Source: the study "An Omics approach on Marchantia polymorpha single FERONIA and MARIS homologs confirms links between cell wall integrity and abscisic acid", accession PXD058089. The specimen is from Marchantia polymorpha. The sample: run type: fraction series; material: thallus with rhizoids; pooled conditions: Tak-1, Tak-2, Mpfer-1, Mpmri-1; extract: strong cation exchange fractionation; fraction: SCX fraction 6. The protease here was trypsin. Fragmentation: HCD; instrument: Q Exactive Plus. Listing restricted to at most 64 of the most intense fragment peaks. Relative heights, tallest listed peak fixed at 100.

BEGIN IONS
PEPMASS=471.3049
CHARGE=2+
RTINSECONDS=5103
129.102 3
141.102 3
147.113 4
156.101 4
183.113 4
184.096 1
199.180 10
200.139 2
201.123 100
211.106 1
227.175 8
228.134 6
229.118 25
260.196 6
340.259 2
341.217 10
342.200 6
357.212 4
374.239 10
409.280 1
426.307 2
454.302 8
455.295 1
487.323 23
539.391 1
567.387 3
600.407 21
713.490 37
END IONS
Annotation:
m/z 147.113: y1
m/z 260.196: y2
m/z 374.239: y3
m/z 487.323: y4
m/z 600.407: y5
m/z 713.490: y6
m/z 229.118: b2
m/z 342.200: b3
m/z 129.102: y1-H2O
m/z 357.212: y3-NH3
m/z 211.106: b2-H2O
m/z 201.123: a2
m/z 199.180: int IL-CO
m/z 200.139: int LN-CO
m/z 227.175: int IL
m/z 228.134: int LN
m/z 340.259: int ILI
m/z 341.217: int ILN
m/z 454.302: int LILN
Peptide call: DILILNLK
Confidence in the match: 99%
Also possible: -
Chemical formula: C44H80N10O12; Theoretical neutral mass: 940.5957 Da; Bonds covered: 6 of 7; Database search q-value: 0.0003; From protein: Small ribosomal subunit protein uS8c (rps8, P06362); Protein positions: 57-64; Species: Marchantia polymorpha; Precursor neutral mass: 940.595 Da; Residues the ladder does not order: D1-I2